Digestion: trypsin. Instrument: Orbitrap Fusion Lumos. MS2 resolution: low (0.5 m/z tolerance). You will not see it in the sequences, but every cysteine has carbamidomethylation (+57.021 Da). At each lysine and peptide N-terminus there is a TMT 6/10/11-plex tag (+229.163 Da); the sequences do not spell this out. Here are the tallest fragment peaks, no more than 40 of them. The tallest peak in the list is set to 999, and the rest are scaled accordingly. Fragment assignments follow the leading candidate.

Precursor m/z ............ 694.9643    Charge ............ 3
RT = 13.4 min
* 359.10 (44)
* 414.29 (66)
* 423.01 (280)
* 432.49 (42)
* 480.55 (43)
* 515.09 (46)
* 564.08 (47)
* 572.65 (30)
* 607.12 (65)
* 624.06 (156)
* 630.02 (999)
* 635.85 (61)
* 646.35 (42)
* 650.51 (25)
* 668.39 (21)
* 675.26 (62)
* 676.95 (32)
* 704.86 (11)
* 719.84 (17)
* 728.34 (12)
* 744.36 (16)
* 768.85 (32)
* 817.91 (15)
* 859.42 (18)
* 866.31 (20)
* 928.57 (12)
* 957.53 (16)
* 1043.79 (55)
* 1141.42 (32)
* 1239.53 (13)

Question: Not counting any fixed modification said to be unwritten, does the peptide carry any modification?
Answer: Yes. The peptide carries the following: phosphorylation on S5 and phosphorylation on S7.

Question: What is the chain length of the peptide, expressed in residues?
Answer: Peptide length = 13 residues.

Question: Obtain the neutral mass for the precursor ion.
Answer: It comes to 2081.871 Da, via (m/z − 1.00728) × 3.

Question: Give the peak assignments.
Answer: 359.10 -> y(4)²⁺; 423.01 -> y(5)²⁺ +Q; 480.55 -> y(6)²⁺ +D; 564.08 -> y(7)²⁺ +S[+79.9663]; 432.49 -> b(2) +SD; 957.53 -> b(6); 1239.53 -> b(8) +S[+79.9663]D; 515.09 -> y(7)-H3PO4²⁺; 572.65 -> y(8)-H3PO4²⁺; 414.29 -> b(2)-H2O; 859.42 -> b(6)-H3PO4; 1141.42 -> b(8)-H3PO4

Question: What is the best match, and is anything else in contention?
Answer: SDQDS[+79.9663]DS[+79.9663]DQPSRK
Assignment confidence: 0.95
Other contenders: none close

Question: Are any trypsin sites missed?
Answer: missed=1; after R12.